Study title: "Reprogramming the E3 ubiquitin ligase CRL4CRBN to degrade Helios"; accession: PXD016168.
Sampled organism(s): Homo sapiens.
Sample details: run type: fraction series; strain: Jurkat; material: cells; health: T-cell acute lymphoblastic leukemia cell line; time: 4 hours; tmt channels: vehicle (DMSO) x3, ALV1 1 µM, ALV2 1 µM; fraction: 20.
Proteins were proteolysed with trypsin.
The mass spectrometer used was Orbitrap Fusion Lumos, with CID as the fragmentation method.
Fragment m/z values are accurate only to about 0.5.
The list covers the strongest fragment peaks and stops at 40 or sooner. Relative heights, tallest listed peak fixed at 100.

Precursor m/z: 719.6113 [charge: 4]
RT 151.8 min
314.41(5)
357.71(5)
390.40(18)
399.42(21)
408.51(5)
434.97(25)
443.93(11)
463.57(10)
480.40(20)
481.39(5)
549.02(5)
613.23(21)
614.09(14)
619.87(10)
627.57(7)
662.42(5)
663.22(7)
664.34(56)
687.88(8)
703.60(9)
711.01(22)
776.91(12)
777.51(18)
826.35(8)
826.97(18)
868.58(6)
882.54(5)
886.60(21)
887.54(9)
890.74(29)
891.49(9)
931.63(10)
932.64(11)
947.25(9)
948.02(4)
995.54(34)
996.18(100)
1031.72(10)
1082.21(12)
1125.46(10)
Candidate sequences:
- [+229.1629]-IHFSTAPIQVFSTYSNEDYDRR (prob. 90%)
Intensity explained: 46%; Bond coverage: 10 of 21; Measured neutral mass: 2874.416 Da; Residues the ladder does not order: I1-H2, S12-R22
Interpreted peaks:
b4(2+): 357.71
b5(2+): 408.51
b6(2+): 443.93
b2: 480.40
b2 M+1: 481.39
b8(2+): 549.02
b9(2+): 613.23
b3: 627.57
b10(2+): 662.42
y16(3+): 664.34
y17(3+): 687.88
y11(2+): 703.60
y12(2+): 776.91
y13(2+): 826.35
b6-H2O: 868.58
b6: 886.60
b6 M+1: 887.54
y14(2+): 890.74
y15(2+): 947.25
y16(2+): 995.54